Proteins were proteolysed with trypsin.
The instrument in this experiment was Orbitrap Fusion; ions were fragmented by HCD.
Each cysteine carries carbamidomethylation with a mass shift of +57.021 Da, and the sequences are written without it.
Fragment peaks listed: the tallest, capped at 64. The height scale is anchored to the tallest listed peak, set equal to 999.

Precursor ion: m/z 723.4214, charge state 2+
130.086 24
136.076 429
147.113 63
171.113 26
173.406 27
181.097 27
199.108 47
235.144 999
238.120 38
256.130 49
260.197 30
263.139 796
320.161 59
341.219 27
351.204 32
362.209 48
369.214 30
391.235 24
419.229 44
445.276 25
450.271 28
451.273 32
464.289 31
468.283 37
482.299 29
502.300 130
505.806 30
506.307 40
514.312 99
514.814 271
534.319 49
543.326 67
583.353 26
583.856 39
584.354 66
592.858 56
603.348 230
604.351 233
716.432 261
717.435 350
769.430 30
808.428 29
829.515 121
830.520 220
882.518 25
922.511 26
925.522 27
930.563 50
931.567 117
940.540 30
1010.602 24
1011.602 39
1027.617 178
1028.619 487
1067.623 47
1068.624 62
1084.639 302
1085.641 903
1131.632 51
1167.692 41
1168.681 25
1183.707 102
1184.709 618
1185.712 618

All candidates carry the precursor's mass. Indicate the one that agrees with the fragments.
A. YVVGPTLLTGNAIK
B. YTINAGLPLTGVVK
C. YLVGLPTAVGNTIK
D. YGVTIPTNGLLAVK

Answer: A
Matched b and y fragment ions: 15 for A, 2 for B, 2 for C and 2 for D.

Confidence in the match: 99%
Peaks accounted for:
* 147.113 = y1
* 260.197 = y2
* 445.276 = y4
* 502.300 = y5
* 603.348 = y6
* 716.432 = y7
* 829.515 = y8
* 930.563 = y9
* 1027.617 = y10
* 514.312 = y10^2+
* 1084.639 = y11
* 1183.707 = y12
* 263.139 = b2
* 362.209 = b3
* 419.229 = b4
* 130.086 = y1-17
* 583.353 = y12-18^2+
* 235.144 = a2
* 391.235 = a4
* 171.113 = internal-PT-28
* 181.097 = internal-PT-18
* 199.108 = internal-PT
* 238.120 = internal-GPT-18
* 256.130 = internal-GPT
* 369.214 = internal-GPTL
* 136.076 = Y immonium